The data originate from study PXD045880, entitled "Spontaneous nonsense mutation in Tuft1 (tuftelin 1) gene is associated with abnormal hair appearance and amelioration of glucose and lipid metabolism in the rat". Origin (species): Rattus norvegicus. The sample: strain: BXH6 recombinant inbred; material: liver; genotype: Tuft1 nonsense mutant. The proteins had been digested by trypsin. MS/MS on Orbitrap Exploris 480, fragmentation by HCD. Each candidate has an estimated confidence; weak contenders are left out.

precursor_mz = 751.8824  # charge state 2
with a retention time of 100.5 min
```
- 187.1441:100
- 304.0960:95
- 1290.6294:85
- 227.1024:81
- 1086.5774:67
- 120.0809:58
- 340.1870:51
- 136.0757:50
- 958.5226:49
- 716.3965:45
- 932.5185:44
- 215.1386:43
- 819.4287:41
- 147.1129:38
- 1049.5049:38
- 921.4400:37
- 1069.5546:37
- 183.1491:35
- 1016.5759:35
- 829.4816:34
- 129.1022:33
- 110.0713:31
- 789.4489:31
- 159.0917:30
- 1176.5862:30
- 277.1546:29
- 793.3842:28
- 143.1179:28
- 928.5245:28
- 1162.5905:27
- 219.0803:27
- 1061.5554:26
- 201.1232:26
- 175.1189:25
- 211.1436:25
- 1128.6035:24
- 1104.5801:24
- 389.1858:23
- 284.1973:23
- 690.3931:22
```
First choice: DMGIQELAEQLQK [0.99]
Modified residues: none; Error: +3.7 ppm; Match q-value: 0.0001; Source protein: Apoptosis-associated speck-like protein containing a CARD (Pycard, Q8CHK8); Position in protein: 75-87; Protein's organism: Rattus norvegicus; Neutral mass: 1501.750 Da; Residues whose order the peaks leave open: D1-G3, A8-Q12
Fragment assignments: 147.1129 y1; 716.3965 y6; 829.4816 y7; 958.5226 y8; 1086.5774 y9; 304.0960 b3; 129.1022 y1-H2O; 1069.5546 y9-NH3; 219.0803 a2